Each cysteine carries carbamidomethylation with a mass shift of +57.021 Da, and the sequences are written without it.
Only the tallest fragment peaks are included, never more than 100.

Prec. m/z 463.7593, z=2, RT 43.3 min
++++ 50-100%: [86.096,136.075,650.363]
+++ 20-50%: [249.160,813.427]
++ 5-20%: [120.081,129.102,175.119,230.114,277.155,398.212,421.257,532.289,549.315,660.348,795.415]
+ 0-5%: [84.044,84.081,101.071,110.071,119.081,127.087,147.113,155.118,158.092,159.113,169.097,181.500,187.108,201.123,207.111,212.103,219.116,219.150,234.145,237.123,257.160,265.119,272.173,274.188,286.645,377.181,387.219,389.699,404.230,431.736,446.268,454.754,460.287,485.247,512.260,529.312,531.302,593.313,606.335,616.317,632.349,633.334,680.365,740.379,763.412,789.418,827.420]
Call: LYTQFVR, near certain, 99%
Modified residues: none; Cleavages seen: 6 of 6; From protein: Vacuolar proton translocating ATPase subunit, putative (TGME49_290720, S8F3H5); Position in protein: 187-193; Species: Toxoplasma gondii; Neutral mass: 925.504 Da; Order taken from the database: none
Peak identities: 84.044 (immonium Q-NH3) | 86.096 (immonium L/I) | 101.071 (immonium Q) | 120.081 (immonium F) | 136.075 (immonium Y) | 158.092 (y1-NH3) | 175.119 (y1) | 212.103 (int TQ-H2O) | 230.114 (int TQ) | 237.123 (int YT-CO) | 249.160 (a2) | 257.160 (y2-NH3) | 265.119 (int YT) | 274.188 (y2) | 277.155 (b2) | 377.181 (int TQF) | 398.212 (y6-H2O²⁺) | 404.230 (y3-NH3) | 421.257 (y3) | 454.754 (precursor-H2O²⁺) | 531.302 (y4-H2O) | 532.289 (y4-NH3) | 549.315 (y4) | 632.349 (y5-H2O) | 633.334 (y5-NH3) | 650.363 (y5) | 795.415 (y6-H2O) | 813.427 (y6)

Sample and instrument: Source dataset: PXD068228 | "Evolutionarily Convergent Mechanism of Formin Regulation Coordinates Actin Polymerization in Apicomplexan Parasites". Taxon: Toxoplasma gondii ME49. The study asks how formin 1 (FRM1) in Toxoplasma gondii is positioned at the parasite apex and regulated during the switch from intracellular replication to motility. Proteins bound to beads, likely co-purifying with FRM1, were identified by mass spectrometry; this revealed a complex with a protein methyltransferase. The sample: strain: ME49; extract: in-gel tryptic digest. The proteins underwent trypsin digestion. Source instrument: Orbitrap Eclipse.